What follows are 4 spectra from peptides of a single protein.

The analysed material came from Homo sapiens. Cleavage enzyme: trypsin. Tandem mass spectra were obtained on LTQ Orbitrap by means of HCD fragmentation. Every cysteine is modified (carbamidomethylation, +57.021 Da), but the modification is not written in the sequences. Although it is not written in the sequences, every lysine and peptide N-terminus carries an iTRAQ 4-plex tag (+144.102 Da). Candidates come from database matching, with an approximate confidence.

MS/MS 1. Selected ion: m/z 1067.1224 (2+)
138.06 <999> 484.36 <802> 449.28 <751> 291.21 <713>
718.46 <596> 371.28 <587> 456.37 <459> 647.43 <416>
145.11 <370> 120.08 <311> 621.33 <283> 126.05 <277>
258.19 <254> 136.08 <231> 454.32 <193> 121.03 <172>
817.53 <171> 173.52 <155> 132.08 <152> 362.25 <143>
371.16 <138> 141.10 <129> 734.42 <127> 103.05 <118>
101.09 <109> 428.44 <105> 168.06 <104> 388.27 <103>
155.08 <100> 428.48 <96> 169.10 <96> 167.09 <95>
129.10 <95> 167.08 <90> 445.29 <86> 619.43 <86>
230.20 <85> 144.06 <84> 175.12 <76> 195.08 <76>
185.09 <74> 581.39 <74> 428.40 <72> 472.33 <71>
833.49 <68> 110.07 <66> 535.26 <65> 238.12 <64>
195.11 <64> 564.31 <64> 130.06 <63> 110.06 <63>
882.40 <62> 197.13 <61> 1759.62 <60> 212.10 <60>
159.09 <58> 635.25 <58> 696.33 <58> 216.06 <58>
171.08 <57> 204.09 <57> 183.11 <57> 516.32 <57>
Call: LLIYAVLPTGDVIGDSAK (0.99)
Identified fragments:
138.06 <999> [none] 484.36 <802> [b3] 449.28 <751> [y3] 291.21 <713> [y1]
718.46 <596> [b5] 371.28 <587> [b2] 456.37 <459> [a3] 647.43 <416> [b4]
145.11 <370> [cleaved tag] 120.08 <311> [none] 621.33 <283> [y5] 126.05 <277> [none]
258.19 <254> [b1] 136.08 <231> [imm Y] 454.32 <193> [none] 121.03 <172> [none]
817.53 <171> [b6] 173.52 <155> [none] 132.08 <152> [none] 362.25 <143> [y2]
371.16 <138> [internal PTGD] 141.10 <129> [none] 734.42 <127> [y6] 103.05 <118> [none]
101.09 <109> [none] 428.44 <105> [none] 168.06 <104> [none] 388.27 <103> [none]
155.08 <100> [none] 428.48 <96> [none] 169.10 <96> [none] 167.09 <95> [none]
129.10 <95> [none] 167.08 <90> [none] 445.29 <86> [none] 619.43 <86> [a4]
230.20 <85> [a1] 144.06 <84> [none] 175.12 <76> [none] 195.08 <76> [none]
185.09 <74> [none] 581.39 <74> [none] 428.40 <72> [none] 472.33 <71> [none]
833.49 <68> [y7] 110.07 <66> [none] 535.26 <65> [none] 238.12 <64> [none]
195.11 <64> [none] 564.31 <64> [y4] 130.06 <63> [none] 110.06 <63> [none]
882.40 <62> [none] 197.13 <61> [none] 1759.62 <60> [none] 212.10 <60> [none]
159.09 <58> [none] 635.25 <58> [none] 696.33 <58> [none] 216.06 <58> [none]
171.08 <57> [none] 204.09 <57> [none] 183.11 <57> [none] 516.32 <57> [none]

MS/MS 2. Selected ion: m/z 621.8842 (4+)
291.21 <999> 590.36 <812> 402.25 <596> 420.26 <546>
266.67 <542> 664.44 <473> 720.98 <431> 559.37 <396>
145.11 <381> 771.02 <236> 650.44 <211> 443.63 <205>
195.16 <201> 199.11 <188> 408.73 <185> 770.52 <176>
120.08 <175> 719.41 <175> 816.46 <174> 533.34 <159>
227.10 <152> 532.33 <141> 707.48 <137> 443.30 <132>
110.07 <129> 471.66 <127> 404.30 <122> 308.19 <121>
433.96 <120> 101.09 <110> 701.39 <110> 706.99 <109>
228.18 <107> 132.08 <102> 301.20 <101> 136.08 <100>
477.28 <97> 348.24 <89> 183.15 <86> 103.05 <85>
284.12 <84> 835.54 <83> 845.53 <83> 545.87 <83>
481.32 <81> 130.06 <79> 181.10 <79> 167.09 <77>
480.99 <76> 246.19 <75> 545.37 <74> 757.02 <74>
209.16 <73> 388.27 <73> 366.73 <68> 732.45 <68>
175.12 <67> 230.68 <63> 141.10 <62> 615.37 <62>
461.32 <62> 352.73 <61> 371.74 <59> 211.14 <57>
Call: KDTVIKPLLVEPEGLEK (0.99)
Identified fragments:
291.21 <999> [y1] 590.36 <812> [y4] 402.25 <596> [y2-H2O] 420.26 <546> [y2]
266.67 <542> [b2(2+)] 664.44 <473> [b8(2+)] 720.98 <431> [b9(2+)] 559.37 <396> [b6(2+)]
145.11 <381> [cleaved tag] 771.02 <236> [b10(2+)+i] 650.44 <211> [none] 443.63 <205> [b8(3+)+i]
195.16 <201> [none] 199.11 <188> [internal EP-CO] 408.73 <185> [y6(2+)] 770.52 <176> [b10(2+)]
120.08 <175> [none] 719.41 <175> [y5] 816.46 <174> [y6] 533.34 <159> [y3]
227.10 <152> [internal EP] 532.33 <141> [b2] 707.48 <137> [none] 443.30 <132> [b8(3+)]
110.07 <129> [none] 471.66 <127> [none] 404.30 <122> [none] 308.19 <121> [b3-H2O(2+)]
433.96 <120> [none] 101.09 <110> [none] 701.39 <110> [y5-H2O] 706.99 <109> [none]
228.18 <107> [none] 132.08 <102> [none] 301.20 <101> [none] 136.08 <100> [none]
477.28 <97> [none] 348.24 <89> [none] 183.15 <86> [internal PL-CO] 103.05 <85> [none]
284.12 <84> [internal PEG] 835.54 <83> [none] 845.53 <83> [b5] 545.87 <83> [none]
481.32 <81> [b9(3+)+i] 130.06 <79> [none] 181.10 <79> [none] 167.09 <77> [none]
480.99 <76> [b9(3+)] 246.19 <75> [none] 545.37 <74> [none] 757.02 <74> [none]
209.16 <73> [b1(2+)] 388.27 <73> [none] 366.73 <68> [b4(2+)] 732.45 <68> [b4]
175.12 <67> [none] 230.68 <63> [none] 141.10 <62> [none] 615.37 <62> [b3-H2O]
461.32 <62> [none] 352.73 <61> [none] 371.74 <59> [none] 211.14 <57> [internal PL]

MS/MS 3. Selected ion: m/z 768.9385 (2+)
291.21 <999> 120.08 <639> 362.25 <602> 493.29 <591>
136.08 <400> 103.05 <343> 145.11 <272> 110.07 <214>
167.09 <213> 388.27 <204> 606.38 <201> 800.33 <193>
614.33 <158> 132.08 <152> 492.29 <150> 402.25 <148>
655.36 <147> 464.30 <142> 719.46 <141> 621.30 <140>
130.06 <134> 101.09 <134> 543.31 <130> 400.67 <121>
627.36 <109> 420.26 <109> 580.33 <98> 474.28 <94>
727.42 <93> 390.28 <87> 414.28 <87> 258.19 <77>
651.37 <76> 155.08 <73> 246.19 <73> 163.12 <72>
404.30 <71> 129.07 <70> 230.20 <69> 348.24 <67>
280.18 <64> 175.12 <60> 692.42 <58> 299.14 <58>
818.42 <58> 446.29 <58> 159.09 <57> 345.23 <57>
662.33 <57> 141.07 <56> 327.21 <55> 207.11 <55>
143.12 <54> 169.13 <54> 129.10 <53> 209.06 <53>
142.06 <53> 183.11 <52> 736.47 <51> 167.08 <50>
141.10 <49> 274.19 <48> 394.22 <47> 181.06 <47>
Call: LSFYYLIMAK (0.99)
Identified fragments:
291.21 <999> [y1] 120.08 <639> [imm F] 362.25 <602> [y2] 493.29 <591> [y3]
136.08 <400> [imm Y] 103.05 <343> [none] 145.11 <272> [cleaved tag] 110.07 <214> [none]
167.09 <213> [none] 388.27 <204> [none] 606.38 <201> [y4] 800.33 <193> [none]
614.33 <158> [none] 132.08 <152> [none] 492.29 <150> [b3] 402.25 <148> [none]
655.36 <147> [b4] 464.30 <142> [a3] 719.46 <141> [y5] 621.30 <140> [none]
130.06 <134> [none] 101.09 <134> [none] 543.31 <130> [none] 400.67 <121> [none]
627.36 <109> [a4] 420.26 <109> [none] 580.33 <98> [none] 474.28 <94> [b3-H2O]
727.42 <93> [none] 390.28 <87> [none] 414.28 <87> [none] 258.19 <77> [b1]
651.37 <76> [none] 155.08 <73> [none] 246.19 <73> [none] 163.12 <72> [none]
404.30 <71> [none] 129.07 <70> [none] 230.20 <69> [a1] 348.24 <67> [none]
280.18 <64> [none] 175.12 <60> [none] 692.42 <58> [none] 299.14 <58> [none]
818.42 <58> [b5] 446.29 <58> [none] 159.09 <57> [none] 345.23 <57> [b2]
662.33 <57> [none] 141.07 <56> [none] 327.21 <55> [b2-H2O] 207.11 <55> [none]
143.12 <54> [none] 169.13 <54> [none] 129.10 <53> [none] 209.06 <53> [none]
142.06 <53> [none] 183.11 <52> [none] 736.47 <51> [none] 167.08 <50> [none]
141.10 <49> [none] 274.19 <48> [y1-NH3] 394.22 <47> [none] 181.06 <47> [none]

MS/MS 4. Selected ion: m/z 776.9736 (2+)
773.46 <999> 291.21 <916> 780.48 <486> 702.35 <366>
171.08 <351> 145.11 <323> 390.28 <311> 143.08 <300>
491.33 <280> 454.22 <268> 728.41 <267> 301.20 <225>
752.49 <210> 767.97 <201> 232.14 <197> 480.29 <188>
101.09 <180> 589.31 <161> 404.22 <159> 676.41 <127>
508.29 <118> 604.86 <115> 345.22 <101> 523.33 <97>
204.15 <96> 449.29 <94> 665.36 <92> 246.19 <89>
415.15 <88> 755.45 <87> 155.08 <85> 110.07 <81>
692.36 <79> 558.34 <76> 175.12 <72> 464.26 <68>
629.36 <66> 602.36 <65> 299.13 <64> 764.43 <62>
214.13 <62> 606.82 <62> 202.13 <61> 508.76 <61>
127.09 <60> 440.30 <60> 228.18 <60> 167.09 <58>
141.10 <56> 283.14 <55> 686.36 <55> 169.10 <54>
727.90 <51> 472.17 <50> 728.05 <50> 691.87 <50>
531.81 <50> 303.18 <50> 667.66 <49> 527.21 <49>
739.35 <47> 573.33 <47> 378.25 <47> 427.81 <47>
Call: SIYKPGQTVK (0.99)
Identified fragments:
773.46 <999> [y6] 291.21 <916> [y1] 780.48 <486> [b4] 702.35 <366> [none]
171.08 <351> [none] 145.11 <323> [cleaved tag] 390.28 <311> [y2] 143.08 <300> [none]
491.33 <280> [y3] 454.22 <268> [none] 728.41 <267> [none] 301.20 <225> [none]
752.49 <210> [a4] 767.97 <201> [precursor-H2O(2+)] 232.14 <197> [b1] 480.29 <188> [a3]
101.09 <180> [none] 589.31 <161> [none] 404.22 <159> [none] 676.41 <127> [y5]
508.29 <118> [b3] 604.86 <115> [y8(2+)] 345.22 <101> [b2] 523.33 <97> [y7(2+)]
204.15 <96> [a1] 449.29 <94> [none] 665.36 <92> [none] 246.19 <89> [none]
415.15 <88> [none] 755.45 <87> [y6-H2O] 155.08 <85> [internal PG] 110.07 <81> [none]
692.36 <79> [none] 558.34 <76> [none] 175.12 <72> [none] 464.26 <68> [none]
629.36 <66> [none] 602.36 <65> [y4-NH3] 299.13 <64> [none] 764.43 <62> [none]
214.13 <62> [none] 606.82 <62> [none] 202.13 <61> [none] 508.76 <61> [none]
127.09 <60> [internal PG-CO] 440.30 <60> [none] 228.18 <60> [none] 167.09 <58> [none]
141.10 <56> [none] 283.14 <55> [internal PGQ] 686.36 <55> [none] 169.10 <54> [none]
727.90 <51> [none] 472.17 <50> [none] 728.05 <50> [none] 691.87 <50> [none]
531.81 <50> [b7(2+)] 303.18 <50> [none] 667.66 <49> [none] 527.21 <49> [none]
739.35 <47> [none] 573.33 <47> [b8-H2O(2+)] 378.25 <47> [none] 427.81 <47> [none]

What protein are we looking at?
Alpha-2-macroglobulin (A2M, P01023).

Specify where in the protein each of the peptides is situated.
SIYKPGQTVK (136-145), LSFYYLIMAK (493-502), LLIYAVLPTGDVIGDSAK (540-557), KDTVIKPLLVEPEGLEK (896-912).

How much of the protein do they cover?
55 of its 1474 residues (4%).